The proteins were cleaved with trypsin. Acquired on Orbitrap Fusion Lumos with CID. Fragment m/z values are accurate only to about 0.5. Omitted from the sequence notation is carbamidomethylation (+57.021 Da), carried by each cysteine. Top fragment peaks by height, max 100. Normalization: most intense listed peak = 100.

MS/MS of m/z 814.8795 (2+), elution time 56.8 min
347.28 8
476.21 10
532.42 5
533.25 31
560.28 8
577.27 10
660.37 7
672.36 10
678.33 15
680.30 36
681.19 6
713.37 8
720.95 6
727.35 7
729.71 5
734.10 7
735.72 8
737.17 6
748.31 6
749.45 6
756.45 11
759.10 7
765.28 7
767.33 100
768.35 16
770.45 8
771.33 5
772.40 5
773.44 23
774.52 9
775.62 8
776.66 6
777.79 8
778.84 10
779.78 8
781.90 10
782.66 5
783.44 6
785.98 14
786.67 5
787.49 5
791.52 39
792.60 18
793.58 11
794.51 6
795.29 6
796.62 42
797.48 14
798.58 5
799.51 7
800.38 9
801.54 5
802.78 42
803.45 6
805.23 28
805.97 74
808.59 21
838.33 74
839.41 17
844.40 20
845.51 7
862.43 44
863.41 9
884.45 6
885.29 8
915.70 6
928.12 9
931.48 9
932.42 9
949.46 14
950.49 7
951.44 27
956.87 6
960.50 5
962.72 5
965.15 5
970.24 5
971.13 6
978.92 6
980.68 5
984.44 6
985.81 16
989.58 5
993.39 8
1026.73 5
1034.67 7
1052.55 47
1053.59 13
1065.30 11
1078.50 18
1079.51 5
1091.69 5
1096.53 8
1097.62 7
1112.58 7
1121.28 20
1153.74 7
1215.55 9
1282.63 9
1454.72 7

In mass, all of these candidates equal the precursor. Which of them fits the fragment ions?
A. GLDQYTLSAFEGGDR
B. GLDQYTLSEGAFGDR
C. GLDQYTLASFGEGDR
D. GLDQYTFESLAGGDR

C. For the b and y ions, the match counts are 18 for A, 14 for B, 21 for C and 12 for D.

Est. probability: 0.99
Ion assignments:
347.28: y3
476.21: y4
533.25: y5
560.28: b5-NH3
577.27: b5
660.37: b6-H2O
672.36: y12^2
678.33: b6
680.30: y6
681.19: y6 13C
767.33: y7
768.35: y7 13C
773.44: b7-H2O
774.52: b7-H2O 13C
791.52: b7
792.60: b7 13C
805.97: p-H2O^2
838.33: y8
839.41: y8 13C
844.40: b8-H2O
862.43: b8
863.41: b8 13C
931.48: b9-H2O
949.46: b9
950.49: b9 13C
951.44: y9
1052.55: y10
1053.59: y10 13C
1078.50: b10-H2O
1096.53: b10
1097.62: b10 13C
1215.55: y11
1282.63: b12
1454.72: b14